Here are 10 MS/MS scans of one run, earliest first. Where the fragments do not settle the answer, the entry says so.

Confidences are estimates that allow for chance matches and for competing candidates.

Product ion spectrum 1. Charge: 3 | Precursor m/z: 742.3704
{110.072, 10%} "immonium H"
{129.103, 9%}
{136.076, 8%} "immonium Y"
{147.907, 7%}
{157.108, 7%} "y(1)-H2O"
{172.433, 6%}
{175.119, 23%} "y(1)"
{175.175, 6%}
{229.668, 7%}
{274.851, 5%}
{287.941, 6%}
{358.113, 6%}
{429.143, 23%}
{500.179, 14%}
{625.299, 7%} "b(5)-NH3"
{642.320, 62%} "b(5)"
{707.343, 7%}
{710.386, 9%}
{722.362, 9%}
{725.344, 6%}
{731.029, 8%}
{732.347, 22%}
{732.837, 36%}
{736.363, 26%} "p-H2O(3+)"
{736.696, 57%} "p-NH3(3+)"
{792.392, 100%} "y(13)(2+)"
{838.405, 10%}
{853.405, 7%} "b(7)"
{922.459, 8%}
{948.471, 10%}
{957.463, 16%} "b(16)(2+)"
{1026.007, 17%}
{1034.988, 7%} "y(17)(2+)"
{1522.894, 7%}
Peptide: RLQEDPNYSPQRFPNAHR, probable, 90%
Calculated mass: 2224.0886 Da
Source protein: Large proline-rich protein BAG6 (Bag6, Q9Z1R2)
Neutral mass: 2224.089 Da
Residues the ladder does not order: L2-D5, P6-N7, Y8-A16

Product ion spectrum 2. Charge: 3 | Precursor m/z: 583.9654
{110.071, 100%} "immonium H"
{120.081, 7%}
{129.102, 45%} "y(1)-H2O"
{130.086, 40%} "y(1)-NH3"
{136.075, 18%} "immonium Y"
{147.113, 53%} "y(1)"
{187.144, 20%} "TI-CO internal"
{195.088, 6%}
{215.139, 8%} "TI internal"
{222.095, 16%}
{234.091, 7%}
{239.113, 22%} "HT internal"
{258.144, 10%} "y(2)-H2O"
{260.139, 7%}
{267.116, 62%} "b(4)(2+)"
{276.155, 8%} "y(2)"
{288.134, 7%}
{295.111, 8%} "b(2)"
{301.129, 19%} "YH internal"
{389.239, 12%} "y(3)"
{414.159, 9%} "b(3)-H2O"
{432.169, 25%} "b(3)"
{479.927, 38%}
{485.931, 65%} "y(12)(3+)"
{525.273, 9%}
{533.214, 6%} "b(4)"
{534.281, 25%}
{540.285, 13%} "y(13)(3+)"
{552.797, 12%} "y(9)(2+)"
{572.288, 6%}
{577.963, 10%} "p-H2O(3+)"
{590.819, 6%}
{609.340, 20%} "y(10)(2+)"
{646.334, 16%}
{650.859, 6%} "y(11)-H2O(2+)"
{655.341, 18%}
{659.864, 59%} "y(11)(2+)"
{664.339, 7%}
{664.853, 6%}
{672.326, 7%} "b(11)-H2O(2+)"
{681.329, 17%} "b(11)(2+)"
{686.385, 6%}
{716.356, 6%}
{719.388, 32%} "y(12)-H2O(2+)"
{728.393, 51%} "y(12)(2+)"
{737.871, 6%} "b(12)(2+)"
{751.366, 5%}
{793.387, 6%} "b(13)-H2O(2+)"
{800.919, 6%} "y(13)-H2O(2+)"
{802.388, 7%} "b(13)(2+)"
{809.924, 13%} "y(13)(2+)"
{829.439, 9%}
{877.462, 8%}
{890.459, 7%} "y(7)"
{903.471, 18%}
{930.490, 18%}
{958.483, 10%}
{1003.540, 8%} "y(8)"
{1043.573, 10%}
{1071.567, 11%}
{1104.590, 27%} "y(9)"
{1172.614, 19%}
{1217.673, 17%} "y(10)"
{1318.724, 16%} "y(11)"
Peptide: MYHTITLTREDLEK, secure, 99%
Calculated mass: 1748.8767 Da
Neutral mass: 1748.874 Da
Residues the ladder does not order: T8-D11

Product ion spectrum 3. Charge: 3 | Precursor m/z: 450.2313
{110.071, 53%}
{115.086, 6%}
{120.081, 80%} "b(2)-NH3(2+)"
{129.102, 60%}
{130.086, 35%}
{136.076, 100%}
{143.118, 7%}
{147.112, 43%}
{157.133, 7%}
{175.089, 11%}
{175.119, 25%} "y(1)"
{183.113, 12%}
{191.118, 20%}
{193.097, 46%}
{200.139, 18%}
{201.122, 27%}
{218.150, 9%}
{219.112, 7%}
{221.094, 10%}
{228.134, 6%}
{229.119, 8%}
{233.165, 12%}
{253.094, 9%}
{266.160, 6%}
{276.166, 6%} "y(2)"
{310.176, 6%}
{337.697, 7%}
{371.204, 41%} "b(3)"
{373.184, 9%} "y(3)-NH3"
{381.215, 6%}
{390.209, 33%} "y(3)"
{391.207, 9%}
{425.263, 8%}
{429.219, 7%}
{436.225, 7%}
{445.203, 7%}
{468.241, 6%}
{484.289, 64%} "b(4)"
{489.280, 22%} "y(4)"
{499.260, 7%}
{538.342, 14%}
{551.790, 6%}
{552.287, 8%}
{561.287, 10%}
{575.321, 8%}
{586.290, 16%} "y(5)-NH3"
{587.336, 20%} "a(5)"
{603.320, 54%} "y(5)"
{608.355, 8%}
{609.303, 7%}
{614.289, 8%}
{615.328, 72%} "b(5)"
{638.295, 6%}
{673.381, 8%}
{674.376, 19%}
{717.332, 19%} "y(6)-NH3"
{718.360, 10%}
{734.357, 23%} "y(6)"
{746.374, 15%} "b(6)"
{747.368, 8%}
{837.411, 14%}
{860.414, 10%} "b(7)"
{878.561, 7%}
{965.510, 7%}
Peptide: RVDLMMNVNTR, secure, 99%
Calculated mass: 1347.6751 Da
Neutral mass: 1347.672 Da
Residues the ladder does not order: R1-D3

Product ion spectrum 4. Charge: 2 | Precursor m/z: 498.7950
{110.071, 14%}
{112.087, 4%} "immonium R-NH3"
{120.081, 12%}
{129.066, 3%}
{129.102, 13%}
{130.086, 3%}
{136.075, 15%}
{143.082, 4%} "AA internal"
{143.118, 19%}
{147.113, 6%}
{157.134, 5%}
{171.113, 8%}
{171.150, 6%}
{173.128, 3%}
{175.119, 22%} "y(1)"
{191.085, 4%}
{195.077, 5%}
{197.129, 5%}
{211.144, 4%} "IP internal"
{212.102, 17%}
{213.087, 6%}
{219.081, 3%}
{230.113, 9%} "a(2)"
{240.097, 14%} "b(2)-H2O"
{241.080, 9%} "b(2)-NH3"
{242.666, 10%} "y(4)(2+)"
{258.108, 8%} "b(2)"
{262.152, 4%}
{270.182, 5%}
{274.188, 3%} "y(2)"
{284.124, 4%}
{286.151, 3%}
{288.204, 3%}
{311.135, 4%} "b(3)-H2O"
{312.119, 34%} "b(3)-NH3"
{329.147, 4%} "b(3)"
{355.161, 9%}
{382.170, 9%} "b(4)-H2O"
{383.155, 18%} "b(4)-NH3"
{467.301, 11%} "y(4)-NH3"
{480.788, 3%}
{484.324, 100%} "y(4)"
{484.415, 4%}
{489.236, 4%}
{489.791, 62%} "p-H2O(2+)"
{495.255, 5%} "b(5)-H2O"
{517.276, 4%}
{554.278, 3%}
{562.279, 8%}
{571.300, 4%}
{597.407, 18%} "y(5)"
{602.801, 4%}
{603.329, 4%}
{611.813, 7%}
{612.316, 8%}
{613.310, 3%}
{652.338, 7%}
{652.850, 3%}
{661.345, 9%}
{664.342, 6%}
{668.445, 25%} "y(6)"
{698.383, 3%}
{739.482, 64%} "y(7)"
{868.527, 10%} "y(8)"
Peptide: QEAAIPLVR, secure, 99%
Calculated mass: 995.5764 Da
Source protein: Ras GTPase-activating protein 3 (Rasa3, Q60790)
Neutral mass: 995.575 Da
Residues the ladder does not order: P6-L7

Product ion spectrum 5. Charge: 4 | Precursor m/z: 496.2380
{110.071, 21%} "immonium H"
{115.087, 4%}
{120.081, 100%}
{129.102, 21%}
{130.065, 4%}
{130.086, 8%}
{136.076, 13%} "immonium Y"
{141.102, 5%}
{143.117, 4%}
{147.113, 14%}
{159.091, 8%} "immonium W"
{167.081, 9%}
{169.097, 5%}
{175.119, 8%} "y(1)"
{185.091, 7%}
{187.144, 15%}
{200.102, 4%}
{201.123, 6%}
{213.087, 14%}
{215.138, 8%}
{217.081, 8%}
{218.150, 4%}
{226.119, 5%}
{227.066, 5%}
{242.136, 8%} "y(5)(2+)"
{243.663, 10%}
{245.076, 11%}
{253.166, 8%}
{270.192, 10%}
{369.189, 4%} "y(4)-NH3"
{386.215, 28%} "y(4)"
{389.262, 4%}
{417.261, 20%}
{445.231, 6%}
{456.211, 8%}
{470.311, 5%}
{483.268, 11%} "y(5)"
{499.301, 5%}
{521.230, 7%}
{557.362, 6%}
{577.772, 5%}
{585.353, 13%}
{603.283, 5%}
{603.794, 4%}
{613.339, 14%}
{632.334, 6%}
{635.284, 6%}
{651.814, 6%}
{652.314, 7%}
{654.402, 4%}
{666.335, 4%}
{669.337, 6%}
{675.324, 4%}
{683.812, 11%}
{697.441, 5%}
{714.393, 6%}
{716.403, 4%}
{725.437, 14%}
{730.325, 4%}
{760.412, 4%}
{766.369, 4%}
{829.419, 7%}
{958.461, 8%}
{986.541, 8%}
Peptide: HAAYSVGWEMAPAGAPGPGR, uncertain, 50%
Neutral mass: 1980.923 Da
Probable second peptide in the scan: LRFPAEDEFPDLSSHNNHM[Oxidation]AK/5 at m/z 495.03, with 147.113 y(1), 218.150 y(2), 270.192 b(2), 417.261 b(3), 585.353 b(5), 714.393 b(6), 730.325 y(6), 829.419 b(7), 958.461 b(8)

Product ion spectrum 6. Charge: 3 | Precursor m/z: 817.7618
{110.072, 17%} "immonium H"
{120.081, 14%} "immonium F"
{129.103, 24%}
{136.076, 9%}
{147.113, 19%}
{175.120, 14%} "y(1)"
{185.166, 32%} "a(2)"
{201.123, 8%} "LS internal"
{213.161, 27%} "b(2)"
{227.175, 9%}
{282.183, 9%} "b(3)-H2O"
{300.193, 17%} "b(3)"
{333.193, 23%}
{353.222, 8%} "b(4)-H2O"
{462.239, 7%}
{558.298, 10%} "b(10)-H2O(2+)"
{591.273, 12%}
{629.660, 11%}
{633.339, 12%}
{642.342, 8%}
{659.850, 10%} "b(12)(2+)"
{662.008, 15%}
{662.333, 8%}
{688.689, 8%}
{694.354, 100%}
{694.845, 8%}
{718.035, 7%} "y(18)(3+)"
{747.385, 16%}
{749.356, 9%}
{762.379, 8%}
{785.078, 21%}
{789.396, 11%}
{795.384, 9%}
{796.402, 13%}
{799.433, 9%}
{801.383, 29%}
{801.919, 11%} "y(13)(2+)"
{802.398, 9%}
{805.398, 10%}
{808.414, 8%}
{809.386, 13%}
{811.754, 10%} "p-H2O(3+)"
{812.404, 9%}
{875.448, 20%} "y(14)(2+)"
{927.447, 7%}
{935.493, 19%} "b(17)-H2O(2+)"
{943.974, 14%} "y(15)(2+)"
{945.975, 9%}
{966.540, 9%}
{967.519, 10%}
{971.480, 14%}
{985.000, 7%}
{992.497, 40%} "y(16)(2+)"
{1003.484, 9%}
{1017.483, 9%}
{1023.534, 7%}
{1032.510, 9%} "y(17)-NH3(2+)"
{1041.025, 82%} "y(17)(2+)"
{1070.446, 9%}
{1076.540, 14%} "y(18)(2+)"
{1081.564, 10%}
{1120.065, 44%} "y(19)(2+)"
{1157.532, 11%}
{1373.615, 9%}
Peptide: VLSAPPHFHFGQTNRTPEFLR, probable, 90%
Calculated mass: 2450.2607 Da
Neutral mass: 2450.264 Da
Residues the ladder does not order: V1-L2, H9-Q12, T13-L20

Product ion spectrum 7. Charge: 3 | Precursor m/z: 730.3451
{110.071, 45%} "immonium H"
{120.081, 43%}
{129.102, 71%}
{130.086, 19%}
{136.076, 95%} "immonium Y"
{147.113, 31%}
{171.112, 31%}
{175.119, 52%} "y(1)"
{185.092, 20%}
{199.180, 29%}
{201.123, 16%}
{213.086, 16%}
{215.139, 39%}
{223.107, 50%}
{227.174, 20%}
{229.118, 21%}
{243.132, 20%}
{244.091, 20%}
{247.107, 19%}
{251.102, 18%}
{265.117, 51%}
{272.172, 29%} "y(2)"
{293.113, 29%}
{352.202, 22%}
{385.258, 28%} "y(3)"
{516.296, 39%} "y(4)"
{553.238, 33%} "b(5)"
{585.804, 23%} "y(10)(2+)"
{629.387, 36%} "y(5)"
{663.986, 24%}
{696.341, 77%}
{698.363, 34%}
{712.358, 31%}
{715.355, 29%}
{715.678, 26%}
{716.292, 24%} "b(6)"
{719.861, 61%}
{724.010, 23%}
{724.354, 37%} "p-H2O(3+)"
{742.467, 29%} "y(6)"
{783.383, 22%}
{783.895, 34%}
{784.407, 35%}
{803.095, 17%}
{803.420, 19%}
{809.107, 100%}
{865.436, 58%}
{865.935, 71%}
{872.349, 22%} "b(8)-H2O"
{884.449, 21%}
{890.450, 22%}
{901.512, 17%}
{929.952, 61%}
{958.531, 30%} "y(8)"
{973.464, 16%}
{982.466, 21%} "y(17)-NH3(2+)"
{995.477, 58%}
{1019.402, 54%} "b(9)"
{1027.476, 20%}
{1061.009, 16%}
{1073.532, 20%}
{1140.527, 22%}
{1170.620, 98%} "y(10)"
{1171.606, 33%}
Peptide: HAESQYSSEPDSELLMLPR, secure, 99%
Calculated mass: 2188.0106 Da
Source protein: Regulating synaptic membrane exocytosis protein 1 (Rims1, Q99NE5)
Neutral mass: 2188.013 Da
Residues the ladder does not order: H1-Q5, S7-E9, P10-D11, S12-E13

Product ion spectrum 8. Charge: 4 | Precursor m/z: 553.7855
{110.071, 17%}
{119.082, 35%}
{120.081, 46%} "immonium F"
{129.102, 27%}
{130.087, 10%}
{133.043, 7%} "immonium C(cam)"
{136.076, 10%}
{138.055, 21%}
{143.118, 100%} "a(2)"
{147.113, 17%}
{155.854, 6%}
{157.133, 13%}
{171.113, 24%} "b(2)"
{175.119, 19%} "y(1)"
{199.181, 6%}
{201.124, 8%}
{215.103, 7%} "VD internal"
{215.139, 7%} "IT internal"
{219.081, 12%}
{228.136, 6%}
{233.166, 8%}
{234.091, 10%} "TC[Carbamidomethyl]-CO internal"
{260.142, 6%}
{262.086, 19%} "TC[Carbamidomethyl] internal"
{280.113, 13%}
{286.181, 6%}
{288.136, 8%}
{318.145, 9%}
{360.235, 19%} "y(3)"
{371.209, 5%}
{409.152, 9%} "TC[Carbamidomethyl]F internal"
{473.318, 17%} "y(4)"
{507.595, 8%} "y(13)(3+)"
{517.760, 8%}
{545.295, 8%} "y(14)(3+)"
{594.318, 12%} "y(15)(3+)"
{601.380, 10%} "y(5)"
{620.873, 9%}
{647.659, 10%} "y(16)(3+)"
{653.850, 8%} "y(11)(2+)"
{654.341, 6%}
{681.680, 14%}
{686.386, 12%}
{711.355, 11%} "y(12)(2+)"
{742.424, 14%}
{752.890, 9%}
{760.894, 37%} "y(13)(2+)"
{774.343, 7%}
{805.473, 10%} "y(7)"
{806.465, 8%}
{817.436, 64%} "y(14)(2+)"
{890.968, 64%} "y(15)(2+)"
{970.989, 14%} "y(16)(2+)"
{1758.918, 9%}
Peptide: GITC[Carbamidomethyl]FLVDRDTEGFQIGKR, secure, 99%
Calculated mass: 2211.1106 Da
Source protein: Short/branched chain specific acyl-CoA dehydrogenase, mitochondrial (Acadsb, Q9DBL1)
Neutral mass: 2211.113 Da
Residues the ladder does not order: G1-I2, R9-E12, G13-F14, G17-K18

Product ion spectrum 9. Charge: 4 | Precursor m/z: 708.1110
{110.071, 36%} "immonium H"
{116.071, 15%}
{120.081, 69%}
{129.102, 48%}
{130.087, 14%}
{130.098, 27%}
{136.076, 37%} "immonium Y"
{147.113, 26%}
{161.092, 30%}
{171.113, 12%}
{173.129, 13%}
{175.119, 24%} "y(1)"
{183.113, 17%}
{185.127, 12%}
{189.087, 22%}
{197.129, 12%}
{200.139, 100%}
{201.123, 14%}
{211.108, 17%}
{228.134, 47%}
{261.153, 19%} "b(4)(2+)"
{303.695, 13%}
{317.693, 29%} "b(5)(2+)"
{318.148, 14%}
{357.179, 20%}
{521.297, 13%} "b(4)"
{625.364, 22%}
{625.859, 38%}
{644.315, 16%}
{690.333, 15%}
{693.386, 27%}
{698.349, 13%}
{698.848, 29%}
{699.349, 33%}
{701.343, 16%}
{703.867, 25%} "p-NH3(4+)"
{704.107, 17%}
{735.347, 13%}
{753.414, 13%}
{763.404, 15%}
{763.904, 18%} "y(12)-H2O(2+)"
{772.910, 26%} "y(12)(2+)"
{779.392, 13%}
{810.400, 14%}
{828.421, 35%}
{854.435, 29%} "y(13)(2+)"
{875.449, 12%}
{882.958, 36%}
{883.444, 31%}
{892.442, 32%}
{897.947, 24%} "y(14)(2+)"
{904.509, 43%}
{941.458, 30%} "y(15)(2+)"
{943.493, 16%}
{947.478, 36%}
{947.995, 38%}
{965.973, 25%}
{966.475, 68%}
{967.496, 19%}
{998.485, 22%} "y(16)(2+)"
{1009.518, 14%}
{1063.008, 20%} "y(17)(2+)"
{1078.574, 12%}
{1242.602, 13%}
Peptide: RHLNLAENSSYMHVYRELEQAIR, probable, 90%
Calculated mass: 2828.4140 Da
Source protein: Protein kinase C and casein kinase substrate in neurons protein 1 (Pacsin1, Q61644)
Neutral mass: 2828.415 Da
Residues the ladder does not order: R1-N4, M12-I22

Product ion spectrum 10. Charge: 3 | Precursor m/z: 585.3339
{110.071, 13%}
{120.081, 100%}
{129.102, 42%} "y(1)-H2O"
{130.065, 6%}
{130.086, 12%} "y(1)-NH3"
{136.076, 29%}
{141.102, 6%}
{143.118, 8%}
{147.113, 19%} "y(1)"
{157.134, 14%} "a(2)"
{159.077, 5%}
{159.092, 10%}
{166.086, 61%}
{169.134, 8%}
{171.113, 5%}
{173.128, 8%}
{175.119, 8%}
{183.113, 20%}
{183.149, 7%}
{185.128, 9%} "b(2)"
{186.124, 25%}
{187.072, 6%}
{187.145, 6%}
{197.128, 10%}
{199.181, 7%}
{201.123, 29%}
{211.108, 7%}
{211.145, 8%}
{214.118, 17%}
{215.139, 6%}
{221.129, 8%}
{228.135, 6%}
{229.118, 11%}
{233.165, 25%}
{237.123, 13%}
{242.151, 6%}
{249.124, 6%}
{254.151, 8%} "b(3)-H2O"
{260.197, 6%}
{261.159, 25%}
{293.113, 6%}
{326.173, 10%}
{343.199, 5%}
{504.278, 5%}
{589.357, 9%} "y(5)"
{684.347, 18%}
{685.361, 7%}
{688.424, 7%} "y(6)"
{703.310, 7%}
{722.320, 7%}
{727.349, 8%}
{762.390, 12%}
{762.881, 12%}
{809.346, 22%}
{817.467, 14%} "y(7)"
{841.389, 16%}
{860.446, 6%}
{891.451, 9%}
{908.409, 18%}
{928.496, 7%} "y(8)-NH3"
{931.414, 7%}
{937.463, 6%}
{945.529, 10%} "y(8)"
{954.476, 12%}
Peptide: IASLPVEVQEVSLLEK, probable, 90%
Calculated mass: 1752.9873 Da
Source protein: Regulation of nuclear pre-mRNA domain-containing protein 1A (Rprd1a, Q8VDS4)
Neutral mass: 1752.980 Da
Residues the ladder does not order: I1-A2, S3-V8, S12-E15

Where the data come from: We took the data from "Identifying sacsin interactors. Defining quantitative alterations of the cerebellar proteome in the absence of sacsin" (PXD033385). Species in the dataset: Homo sapiens and Mus musculus. Recorded for this sample: strain: C57BL/6; material: cerebellum; genotype: Sacs knockout; extract: whole tissue lysate (8 M urea); method: Orbitrap Exploris 480. Protease for the digest: trypsin. Fragmented using HCD.